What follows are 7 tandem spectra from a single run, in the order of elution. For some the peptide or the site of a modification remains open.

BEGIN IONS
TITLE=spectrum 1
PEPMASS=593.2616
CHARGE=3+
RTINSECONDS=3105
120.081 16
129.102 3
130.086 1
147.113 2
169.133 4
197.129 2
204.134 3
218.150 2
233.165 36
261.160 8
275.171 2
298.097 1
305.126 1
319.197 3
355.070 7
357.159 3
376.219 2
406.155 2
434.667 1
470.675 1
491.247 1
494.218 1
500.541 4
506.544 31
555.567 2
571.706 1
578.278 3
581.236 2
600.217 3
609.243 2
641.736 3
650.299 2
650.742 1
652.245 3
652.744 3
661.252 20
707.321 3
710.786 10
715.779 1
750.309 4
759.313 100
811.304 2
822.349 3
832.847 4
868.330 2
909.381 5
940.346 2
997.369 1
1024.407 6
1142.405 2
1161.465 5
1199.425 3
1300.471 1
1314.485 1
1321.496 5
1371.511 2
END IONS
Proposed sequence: LFPVC(cam)HDSDESD(cam)TAK
How sure: favoured
Alternatives: none found
Peak labels: y(1) at 147.11, y(2) at 218.15, y(3) at 319.20, y(4) at 491.25, y(5) at 578.28, y(6) at 707.32, y(7) at 822.35, y(8) at 909.38, y(9) at 1024.41, y(10) at 1161.47, y(10)^2+ at 581.24, y(11) at 1321.50, y(11)^2+ at 661.25, y(12)^2+ at 710.79, y(13)^2+ at 759.31, y(13)^3+ at 506.54, y(14)^2+ at 832.85, y(14)^3+ at 555.57, b(2) at 261.16, y(1)-H2O at 129.10, y(1)-NH3 at 130.09, y(11)-H2O^2+ at 652.25, y(11)-NH3^2+ at 652.74, y(13)-H2O^2+ at 750.31, a(2) at 233.17, internal-PV-CO at 169.13, internal-PV at 197.13, internal-C(cam)H at 298.10, internal-PVC(cam) at 357.16, internal-PVC(cam)H at 494.22, internal-PVC(cam)HD at 609.24, imm F at 120.08

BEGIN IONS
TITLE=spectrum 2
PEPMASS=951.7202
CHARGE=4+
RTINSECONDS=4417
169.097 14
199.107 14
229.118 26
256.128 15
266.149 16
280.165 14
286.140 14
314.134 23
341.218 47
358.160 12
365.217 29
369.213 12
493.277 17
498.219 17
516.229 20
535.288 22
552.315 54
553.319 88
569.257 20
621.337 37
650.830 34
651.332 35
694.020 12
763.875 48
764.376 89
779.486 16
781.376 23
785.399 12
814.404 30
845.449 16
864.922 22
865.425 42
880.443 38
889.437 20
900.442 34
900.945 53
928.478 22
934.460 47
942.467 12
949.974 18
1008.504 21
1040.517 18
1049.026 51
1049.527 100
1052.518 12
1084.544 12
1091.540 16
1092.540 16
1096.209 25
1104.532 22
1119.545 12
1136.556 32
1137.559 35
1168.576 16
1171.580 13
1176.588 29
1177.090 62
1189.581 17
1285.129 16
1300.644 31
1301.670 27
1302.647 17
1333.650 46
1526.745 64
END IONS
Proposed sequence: VEEASPPAVQQPTDPASPTVATTPEPVGSDAGDK(ac)NATK isolated at M+2
How sure: favoured
Alternatives: VEEASPPAVQQPTDPASPTVATTPEPVGSDAGDKNATK(ac) isolated at M+2 (outside chance)
These differ only in where the modification sits.
Source protein: DNA (cytosine-5)-methyltransferase 3A (DNMT3A, Q9Y6K1) | Position in protein: 239-276
Peak labels under the best match: y(13)^2+ at 651.33, y(15)^2+ at 764.38, y(17)^2+ at 865.43, y(18)^2+ at 900.95, y(21)^2+ at 1049.53, y(24)^2+ at 1177.09, y(26)^2+ at 1285.13, y(27)^2+ at 1333.65, y(27)^3+ at 889.44, y(33)^3+ at 1096.21, b(2) at 229.12, b(3) at 358.16, b(5) at 516.23, b(8) at 781.38, b(9) at 880.44, b(10) at 1008.50, b(11) at 1136.56, y(21)-H2O^2+ at 1040.52, y(22)-NH3^2+ at 1084.54, y(24)-NH3^2+ at 1168.58, b(5)-H2O at 498.22, b(11)-NH3 at 1119.55, internal-ASP at 256.13, internal-PPA at 266.15, internal-SPT at 286.14, internal-PTD at 314.13, internal-PTVA at 369.21, internal-PPAVQ at 493.28, internal-PTDPAS at 569.26, internal-PPAVQQ at 621.34, b(11) iso1 at 1137.56

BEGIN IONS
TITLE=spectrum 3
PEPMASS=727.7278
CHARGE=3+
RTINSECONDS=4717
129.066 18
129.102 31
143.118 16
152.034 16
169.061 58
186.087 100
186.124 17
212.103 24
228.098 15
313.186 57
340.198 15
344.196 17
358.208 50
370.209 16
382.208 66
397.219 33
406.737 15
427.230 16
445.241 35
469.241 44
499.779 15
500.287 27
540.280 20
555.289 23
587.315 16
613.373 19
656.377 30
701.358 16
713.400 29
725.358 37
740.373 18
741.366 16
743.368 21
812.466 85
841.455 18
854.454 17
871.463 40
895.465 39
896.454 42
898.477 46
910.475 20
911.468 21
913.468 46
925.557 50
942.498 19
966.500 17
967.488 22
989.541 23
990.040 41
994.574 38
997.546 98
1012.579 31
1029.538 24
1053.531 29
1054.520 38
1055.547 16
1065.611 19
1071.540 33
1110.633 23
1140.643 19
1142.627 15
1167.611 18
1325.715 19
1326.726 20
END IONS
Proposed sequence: unidentified

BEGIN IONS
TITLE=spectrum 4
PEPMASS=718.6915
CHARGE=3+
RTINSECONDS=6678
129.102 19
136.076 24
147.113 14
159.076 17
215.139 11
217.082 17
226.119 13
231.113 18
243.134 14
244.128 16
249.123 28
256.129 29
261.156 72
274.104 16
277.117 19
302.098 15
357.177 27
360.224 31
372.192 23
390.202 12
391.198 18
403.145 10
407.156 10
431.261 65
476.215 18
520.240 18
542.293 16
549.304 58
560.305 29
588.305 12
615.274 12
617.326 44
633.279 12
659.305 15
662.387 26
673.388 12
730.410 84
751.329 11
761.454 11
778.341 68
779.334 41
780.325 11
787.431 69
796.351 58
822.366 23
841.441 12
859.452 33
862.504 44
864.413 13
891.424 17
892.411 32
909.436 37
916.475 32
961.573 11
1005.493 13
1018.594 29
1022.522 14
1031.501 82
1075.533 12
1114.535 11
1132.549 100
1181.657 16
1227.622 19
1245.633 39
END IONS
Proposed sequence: EFLENYLLTD(cam)EGLEAVNK
How sure: favoured
Alternatives: none found
Peak labels: y(1) at 147.11, y(2) at 261.16, y(3) at 360.22, y(4) at 431.26, y(5) at 560.31, y(6) at 673.39, y(7) at 730.41, y(8) at 859.45, y(9) at 1031.50, y(10) at 1132.55, y(11) at 1245.63, b(2) at 277.12, b(3) at 390.20, b(6) at 796.35, b(7) at 909.44, b(8) at 1022.52, y(1)-H2O at 129.10, y(2)-NH3 at 244.13, y(5)-H2O at 542.29, y(8)-H2O at 841.44, y(10)-H2O at 1114.54, y(11)-H2O at 1227.62, b(3)-H2O at 372.19, b(5)-H2O at 615.27, b(6)-H2O at 778.34, b(7)-H2O at 891.42, b(7)-NH3 at 892.41, b(8)-NH3 at 1005.49, a(2) at 249.12, internal-LT at 215.14, internal-LE at 243.13, internal-TD(cam) at 274.10, internal-D(cam)E at 302.10, internal-LEN at 357.18, internal-NYL at 391.20, internal-TD(cam)E at 403.15, internal-ENY at 407.16, internal-LENY at 520.24, imm Y at 136.08

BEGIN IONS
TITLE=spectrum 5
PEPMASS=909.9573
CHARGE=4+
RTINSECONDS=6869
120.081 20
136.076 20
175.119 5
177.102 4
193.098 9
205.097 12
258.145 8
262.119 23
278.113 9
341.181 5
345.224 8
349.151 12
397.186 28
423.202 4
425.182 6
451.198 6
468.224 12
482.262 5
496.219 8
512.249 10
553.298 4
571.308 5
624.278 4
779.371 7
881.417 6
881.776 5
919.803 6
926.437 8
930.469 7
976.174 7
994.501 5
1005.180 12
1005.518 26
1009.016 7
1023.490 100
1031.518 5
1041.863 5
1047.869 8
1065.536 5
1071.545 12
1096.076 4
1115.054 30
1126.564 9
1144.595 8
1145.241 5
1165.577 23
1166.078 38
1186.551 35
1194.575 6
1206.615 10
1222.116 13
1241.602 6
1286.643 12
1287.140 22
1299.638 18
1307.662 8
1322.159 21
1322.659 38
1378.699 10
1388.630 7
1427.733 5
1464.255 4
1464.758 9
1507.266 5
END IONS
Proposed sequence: FGGYAQSGLLAEITPDKAFQDKLYPFTW(diox)DAVR
How sure: probable
Alternatives: none found
Modified residues: dioxidation on W28 | Monoisotopic mass: 3635.7936 Da | Precursor mass error: +1.8 ppm | Source protein: Maltose/maltodextrin-binding periplasmic protein (malE, P0AEX9) | Position in protein: 93-124 | Stretches of unproven order: F1-G2, G8-L9, P15-D16, K17-D21, T27-D29, A30-V31
Peak labels: y(1) at 175.12, y(3) at 345.22, y(6) at 779.37, y(7) at 926.44, y(8) at 1023.49, y(8)^2+ at 512.25, y(9) at 1186.55, y(10) at 1299.64, y(11) at 1427.73, y(16)^2+ at 1009.02, y(18)^2+ at 1115.05, y(19)^2+ at 1165.58, y(20)^2+ at 1222.12, y(21)^2+ at 1286.64, y(22)^2+ at 1322.16, y(22)^3+ at 881.78, y(23)^2+ at 1378.70, y(25)^3+ at 976.17, y(26)^2+ at 1507.27, y(26)^3+ at 1005.18, y(27)^3+ at 1047.87, y(28)^3+ at 1071.55, b(2) at 205.10, b(3) at 262.12, b(4) at 425.18, b(5) at 496.22, b(6) at 624.28, b(9) at 881.42, b(10) at 994.50, b(11) at 1065.54, b(12) at 1194.58, b(13) at 1307.66, a(2) at 177.10, a(4) at 397.19, a(5) at 468.22, internal-SGL at 258.15, internal-GGY at 278.11, internal-PDK at 341.18, internal-GGYA at 349.15, imm F at 120.08, imm Y at 136.08, y(26)^3+ iso1 at 1005.52, y(19)^2+ iso1 at 1166.08, y(21)^2+ iso1 at 1287.14, y(22)^2+ iso1 at 1322.66

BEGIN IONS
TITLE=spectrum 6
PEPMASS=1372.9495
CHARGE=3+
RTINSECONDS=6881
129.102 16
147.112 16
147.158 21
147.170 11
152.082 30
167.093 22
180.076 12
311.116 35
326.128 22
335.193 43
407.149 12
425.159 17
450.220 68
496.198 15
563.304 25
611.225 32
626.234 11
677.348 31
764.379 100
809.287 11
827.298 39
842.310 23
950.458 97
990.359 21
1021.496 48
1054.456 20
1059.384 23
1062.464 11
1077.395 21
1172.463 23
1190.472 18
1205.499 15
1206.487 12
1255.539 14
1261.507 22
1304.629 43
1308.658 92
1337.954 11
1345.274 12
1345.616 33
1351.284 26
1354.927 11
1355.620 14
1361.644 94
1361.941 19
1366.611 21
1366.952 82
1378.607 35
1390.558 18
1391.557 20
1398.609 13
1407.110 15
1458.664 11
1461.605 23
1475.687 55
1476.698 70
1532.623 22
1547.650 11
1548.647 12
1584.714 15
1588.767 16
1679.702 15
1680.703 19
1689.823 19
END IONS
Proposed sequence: none found

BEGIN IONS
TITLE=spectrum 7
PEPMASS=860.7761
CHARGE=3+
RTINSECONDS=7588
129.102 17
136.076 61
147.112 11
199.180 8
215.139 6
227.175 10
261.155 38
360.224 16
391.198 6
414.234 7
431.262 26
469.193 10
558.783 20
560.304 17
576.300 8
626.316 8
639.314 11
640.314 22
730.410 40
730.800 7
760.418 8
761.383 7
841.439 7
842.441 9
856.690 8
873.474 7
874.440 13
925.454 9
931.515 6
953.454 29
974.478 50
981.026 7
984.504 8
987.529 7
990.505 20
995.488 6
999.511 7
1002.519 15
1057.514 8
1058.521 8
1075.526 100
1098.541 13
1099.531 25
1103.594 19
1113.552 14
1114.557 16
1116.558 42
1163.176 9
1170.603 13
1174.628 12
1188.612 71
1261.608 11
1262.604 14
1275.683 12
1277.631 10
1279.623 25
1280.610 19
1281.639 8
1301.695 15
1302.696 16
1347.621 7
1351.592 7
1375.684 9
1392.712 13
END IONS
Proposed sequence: no confident match

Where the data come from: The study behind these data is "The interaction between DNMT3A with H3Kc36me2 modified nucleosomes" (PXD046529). The sample was prepared from Homo sapiens. Conditions of this sample: material: recombinant DNMT3A1 (1-427) in complex with H3Kc36me2 nucleosomes; treatment: EDC/sulfo-NHS cross-linking; extract: gel bands above DNMT3A1 1-427, tryptic digest. Enzymatic digestion was performed using trypsin. The instrument used was Orbitrap Fusion Lumos.